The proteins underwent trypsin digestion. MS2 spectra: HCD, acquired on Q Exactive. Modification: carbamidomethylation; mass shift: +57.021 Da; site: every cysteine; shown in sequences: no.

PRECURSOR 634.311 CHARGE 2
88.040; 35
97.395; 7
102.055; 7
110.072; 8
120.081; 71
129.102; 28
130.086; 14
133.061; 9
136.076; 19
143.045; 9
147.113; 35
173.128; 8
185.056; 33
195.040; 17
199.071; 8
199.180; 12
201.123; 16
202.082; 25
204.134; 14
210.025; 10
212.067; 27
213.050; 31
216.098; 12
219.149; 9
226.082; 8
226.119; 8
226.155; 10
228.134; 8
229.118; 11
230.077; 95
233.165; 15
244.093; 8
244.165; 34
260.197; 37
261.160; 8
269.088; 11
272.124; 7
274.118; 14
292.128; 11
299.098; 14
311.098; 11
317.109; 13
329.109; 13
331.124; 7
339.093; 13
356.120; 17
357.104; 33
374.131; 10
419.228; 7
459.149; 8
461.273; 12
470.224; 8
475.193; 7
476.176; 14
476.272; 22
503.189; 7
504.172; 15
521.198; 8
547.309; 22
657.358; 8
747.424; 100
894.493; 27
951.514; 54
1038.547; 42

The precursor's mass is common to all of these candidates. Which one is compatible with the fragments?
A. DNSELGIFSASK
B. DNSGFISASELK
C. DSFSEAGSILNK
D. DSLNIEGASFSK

DNSGFISASELK (B). Counting the matched b and y ions gives 5 for A, 12 for B, 2 for C and 1 for D.

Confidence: 99%
Peaks accounted for: a1 = 88.040 | Imm-E = 102.055 | Imm-F = 120.081 | y1-H2O = 129.102 | y1-NH3 = 130.086 | y1 = 147.113 | internal-IS-CO = 173.128 | internal-IS = 201.123 | a2 = 202.082 | b2-H2O = 212.067 | b2-NH3 = 213.050 | b2 = 230.077 | internal-FI-CO = 233.165 | y2 = 260.197 | internal-FI = 261.160 | internal-SGF-H2O = 274.118 | internal-SGF = 292.128 | b3-H2O = 299.098 | b3 = 317.109 | b4-H2O = 356.120 | b4-NH3 = 357.104 | b4 = 374.131 | internal-FISA = 419.228 | y4 = 476.272 | b5-H2O = 503.189 | b5-NH3 = 504.172 | b5 = 521.198 | y5 = 547.309 | y7 = 747.424 | y8 = 894.493 | y9 = 951.514 | y10 = 1038.547